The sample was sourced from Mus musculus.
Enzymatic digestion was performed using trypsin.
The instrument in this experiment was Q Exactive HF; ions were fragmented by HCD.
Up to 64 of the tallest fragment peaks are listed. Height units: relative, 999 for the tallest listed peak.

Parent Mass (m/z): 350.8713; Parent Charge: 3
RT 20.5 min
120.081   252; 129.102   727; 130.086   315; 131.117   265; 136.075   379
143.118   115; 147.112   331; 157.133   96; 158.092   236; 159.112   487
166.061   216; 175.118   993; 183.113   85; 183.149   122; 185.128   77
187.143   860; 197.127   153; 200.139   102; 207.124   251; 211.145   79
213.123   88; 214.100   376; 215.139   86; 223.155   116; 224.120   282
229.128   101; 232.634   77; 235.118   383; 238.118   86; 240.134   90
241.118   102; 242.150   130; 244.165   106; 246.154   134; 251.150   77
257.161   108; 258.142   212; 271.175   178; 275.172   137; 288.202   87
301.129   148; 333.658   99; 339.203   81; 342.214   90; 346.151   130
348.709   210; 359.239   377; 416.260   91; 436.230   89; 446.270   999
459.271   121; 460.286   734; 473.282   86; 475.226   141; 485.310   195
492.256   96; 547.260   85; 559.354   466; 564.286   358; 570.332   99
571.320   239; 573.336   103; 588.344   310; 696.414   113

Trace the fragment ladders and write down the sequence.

The precursor, m/z 350.8713 with charge state 3+, has neutral mass 1049.592 Da.

In the y series, reading runs from the C-terminus and begins at water plus a proton (19.018):
y1 175.118: +156.100 = R
y2 288.202: +113.084 = L/I
y3 359.239: +71.037 = A
y4 446.270: +87.031 = S
y5 559.354: +113.084 = L/I
y6 696.414: +137.060 = H
Spacing between the final y ion and MH+: 354.19 = a stretch that the mass alone does not identify

Reading the b ions from the N-terminus, with a proton (1.007) as the start:
b2 258.142: +257.135 = maybe A + W, or E + K, or R + T; order not shown
b4 492.256: +234.114 = maybe A + Y, or F + S, or H + P; order not shown

From b 258.142, y 696.414 and the neutral mass: 97.05 = P

So far the sequence reads [257.135]PHLSALR, with masses in place of the unread parts. Each L may be isoleucine.

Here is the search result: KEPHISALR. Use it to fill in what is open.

257.135 = KE (calculated 257.138)
The peptide's calculated mass is 1049.598 Da.

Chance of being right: 0.99
Labelled peaks: y1 at 175.12, y2 at 288.20, y3 at 359.24, y4 at 446.27, y5 at 559.35, y6 at 696.41, y6²⁺ at 348.71, b2 at 258.14, b4 at 492.26, y1-NH3 at 158.09, y2-NH3 at 271.18, y3-NH3 at 342.21, b2-H2O at 240.13, b2-NH3 at 241.12, b4-NH3 at 475.23, b4-NH3²⁺ at 238.12